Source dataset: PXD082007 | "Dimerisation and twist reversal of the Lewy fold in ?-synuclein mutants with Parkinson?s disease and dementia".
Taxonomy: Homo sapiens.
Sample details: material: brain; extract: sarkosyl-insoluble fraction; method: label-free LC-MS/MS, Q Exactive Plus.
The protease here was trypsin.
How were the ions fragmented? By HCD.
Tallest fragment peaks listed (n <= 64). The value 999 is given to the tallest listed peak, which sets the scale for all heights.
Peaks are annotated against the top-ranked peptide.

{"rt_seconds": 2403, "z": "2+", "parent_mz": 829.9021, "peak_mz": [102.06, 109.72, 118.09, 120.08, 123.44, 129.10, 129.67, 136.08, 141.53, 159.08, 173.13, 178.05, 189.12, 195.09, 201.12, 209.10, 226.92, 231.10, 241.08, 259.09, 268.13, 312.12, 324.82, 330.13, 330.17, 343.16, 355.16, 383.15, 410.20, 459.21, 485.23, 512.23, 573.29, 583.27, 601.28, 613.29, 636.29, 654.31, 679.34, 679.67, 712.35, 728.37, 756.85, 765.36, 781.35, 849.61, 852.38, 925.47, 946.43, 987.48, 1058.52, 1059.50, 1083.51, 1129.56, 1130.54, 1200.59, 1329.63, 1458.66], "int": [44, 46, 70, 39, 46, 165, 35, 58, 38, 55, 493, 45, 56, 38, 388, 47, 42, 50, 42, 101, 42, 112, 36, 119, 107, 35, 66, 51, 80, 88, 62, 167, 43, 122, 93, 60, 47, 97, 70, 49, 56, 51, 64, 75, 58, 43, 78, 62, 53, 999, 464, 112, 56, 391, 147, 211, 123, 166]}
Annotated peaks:
m/z 102.06: Imm-E
m/z 118.09: y(1)
m/z 159.08: int(SA)
m/z 173.13: a(2)
m/z 189.12: y(2)
m/z 201.12: b(2)
m/z 231.10: int(EE-CO)
m/z 241.08: int(EE-H2O)
m/z 259.09: int(EE)
m/z 312.12: int(EEA-H2O)
m/z 330.13: int(EEA)
m/z 330.17: b(3)
m/z 459.21: b(4)
m/z 512.23: b(5)-H2O
m/z 583.27: b(6)-H2O
m/z 601.28: b(6)
m/z 654.31: b(7)-H2O
m/z 925.47: b(9)
m/z 987.48: y(10)
m/z 1058.52: y(11)
m/z 1129.56: y(12)
m/z 1200.59: y(13)
m/z 1329.63: y(14)
m/z 1458.66: y(15)
Hits:
1. TVEEAAAPREGQGSSAV	very high
Chemical formula: C67H111N21O28; Monoisotopic mass: 1657.7907 Da; Bond coverage: 9 of 16; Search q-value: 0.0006; Source protein: Calcium/calmodulin-dependent protein kinase type IV (CAMK4, Q16566); Protein positions: 443-459; Order taken from the database: T1-V2, P8-R9, E10-S15